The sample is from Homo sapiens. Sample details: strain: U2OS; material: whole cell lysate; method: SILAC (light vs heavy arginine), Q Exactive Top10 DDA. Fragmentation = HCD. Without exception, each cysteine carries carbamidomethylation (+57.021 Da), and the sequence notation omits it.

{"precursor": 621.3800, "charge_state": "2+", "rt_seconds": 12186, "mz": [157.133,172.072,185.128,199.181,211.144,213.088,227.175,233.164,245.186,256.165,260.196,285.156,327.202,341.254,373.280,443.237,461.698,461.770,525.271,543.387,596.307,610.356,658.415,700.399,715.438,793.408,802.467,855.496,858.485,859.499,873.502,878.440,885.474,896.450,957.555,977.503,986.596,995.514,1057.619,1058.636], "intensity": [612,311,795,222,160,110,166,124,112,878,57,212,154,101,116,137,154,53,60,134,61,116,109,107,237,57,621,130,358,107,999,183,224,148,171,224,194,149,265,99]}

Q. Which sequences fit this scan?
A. ALAIASGN[Deamidated]GLLLK
P(correct): 99%
Other possibilities: none

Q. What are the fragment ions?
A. 260.196 is y2; 373.280 is y3; 543.387 is y5; 658.415 is y6; 715.438 is y7; 802.467 is y8; 873.502 is y9; 986.596 is y10; 1057.619 is y11; 185.128 is b2; 256.165 is b3; 855.496 is y9-H2O; 157.133 is a2; 199.181 is int LL-CO; 227.175 is int LL